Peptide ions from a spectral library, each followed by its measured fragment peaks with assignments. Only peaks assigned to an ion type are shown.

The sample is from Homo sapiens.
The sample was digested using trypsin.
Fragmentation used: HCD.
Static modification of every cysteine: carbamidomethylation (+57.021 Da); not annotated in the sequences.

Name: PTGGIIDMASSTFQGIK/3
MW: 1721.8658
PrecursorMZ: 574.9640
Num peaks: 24
120.081 18 imm(F)
129.102 4 y1-H2O
130.086 5 y1-NH3
147.113 10 y1
199.109 4 b2
201.123 7 internal ID-CO
219.080 5 internal DM-CO
229.118 5 internal ID
247.076 5 internal DM
313.152 6 b4
317.217 8 y3
398.237 8 a5
426.236 42 b5
428.252 5 y4-NH3
445.284 4 y4
539.324 8 b6
592.346 21 y5
636.330 5 b7-H2O
654.346 100 b7
693.390 24 y6
780.426 38 y7
785.383 17 b8
867.455 69 y8
938.496 23 y9
Posterior probability: 0.99

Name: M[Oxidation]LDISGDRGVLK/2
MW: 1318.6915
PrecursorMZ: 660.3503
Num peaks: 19
129.102 27 y1-H2O
130.086 10 y1-NH3
147.112 25 y1
201.123 4 internal IS
233.131 43 a2
260.196 12 y2
261.126 36 b2
312.155 11 b3-CH4SO
376.152 32 b3
472.779 11 y9^2+
572.387 19 y5
628.351 100 prec-CH4SO^2+
651.842 8 prec-NH3^2+
652.339 8 prec-NH3^2+ iso1
744.428 9 y7
831.468 75 y8
944.544 32 y9
1059.577 51 y10
1173.600 11 b11
Posterior probability: 0.99